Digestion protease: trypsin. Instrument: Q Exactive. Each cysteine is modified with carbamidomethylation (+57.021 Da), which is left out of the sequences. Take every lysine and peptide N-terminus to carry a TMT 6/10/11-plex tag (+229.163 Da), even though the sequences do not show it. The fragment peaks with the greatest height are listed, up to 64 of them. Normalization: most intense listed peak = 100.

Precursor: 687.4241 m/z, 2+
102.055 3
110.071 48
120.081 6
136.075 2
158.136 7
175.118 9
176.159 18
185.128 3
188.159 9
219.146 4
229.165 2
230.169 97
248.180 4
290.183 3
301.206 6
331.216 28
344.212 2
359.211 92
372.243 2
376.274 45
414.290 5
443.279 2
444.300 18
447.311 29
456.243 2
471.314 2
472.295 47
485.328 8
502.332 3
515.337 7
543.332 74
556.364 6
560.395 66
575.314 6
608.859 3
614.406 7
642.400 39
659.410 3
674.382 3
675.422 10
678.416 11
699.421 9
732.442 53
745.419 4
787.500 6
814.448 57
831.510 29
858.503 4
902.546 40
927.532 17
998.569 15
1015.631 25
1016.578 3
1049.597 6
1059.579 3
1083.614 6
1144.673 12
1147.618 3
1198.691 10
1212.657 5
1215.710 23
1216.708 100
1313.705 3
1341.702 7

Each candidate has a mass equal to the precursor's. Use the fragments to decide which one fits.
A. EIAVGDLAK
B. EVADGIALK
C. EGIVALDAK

The answer is A, EIAVGDLAK. Matched b and y fragment ions: 16 for A, 6 for B and 8 for C.

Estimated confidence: 0.99
Interpreted peaks: 376.274 y(1), 447.311 y(2), 560.395 y(3), 675.422 y(4), 732.442 y(5), 831.510 y(6), 902.546 y(7), 1015.631 y(8), 359.211 b(1), 472.295 b(2), 543.332 b(3), 642.400 b(4), 699.421 b(5), 814.448 b(6), 927.532 b(7), 998.569 b(8), 331.216 a(1), 444.300 a(2), 515.337 a(3), 614.406 a(4), 678.416 p-H2O++, 185.128 internal IA, 102.055 immonium E, 230.169 intact tag